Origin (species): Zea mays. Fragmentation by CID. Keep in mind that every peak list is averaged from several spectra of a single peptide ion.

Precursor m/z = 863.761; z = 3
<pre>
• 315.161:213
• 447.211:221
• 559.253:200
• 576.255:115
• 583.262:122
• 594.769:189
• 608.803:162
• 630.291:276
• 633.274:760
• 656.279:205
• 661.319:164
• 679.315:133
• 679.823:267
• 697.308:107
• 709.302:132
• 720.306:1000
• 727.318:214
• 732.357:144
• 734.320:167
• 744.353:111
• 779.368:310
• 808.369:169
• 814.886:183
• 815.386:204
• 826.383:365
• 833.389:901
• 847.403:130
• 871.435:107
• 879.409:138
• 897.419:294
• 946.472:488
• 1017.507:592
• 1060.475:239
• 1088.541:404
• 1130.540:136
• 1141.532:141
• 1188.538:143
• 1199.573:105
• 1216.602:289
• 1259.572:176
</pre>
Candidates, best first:
#1 SINPDEAVAYGAAVQ(deam)AAILTGEGNEK - 0.99
Mods: deamidation on Q15; Formula: C111H177N29O42; Stretches of unproven order: S1-N3, P4-E6, G11-A12, V14-I18, G23-K26
Peak assignments: 633.27: y6 | 826.38: b8 | 897.42: b9 | 1060.48: b10 | 447.21: y4 | 727.32: b7 | 315.16: b3 | 656.28: b6 | 1259.57: b13 | 808.37: b8-H2O | 734.32: y7 | 1188.54: b12 | 879.41: b9-H2O | 709.30: b7-H2O | 847.40: y8 | 583.26: PDEAVA internal | 576.26: y5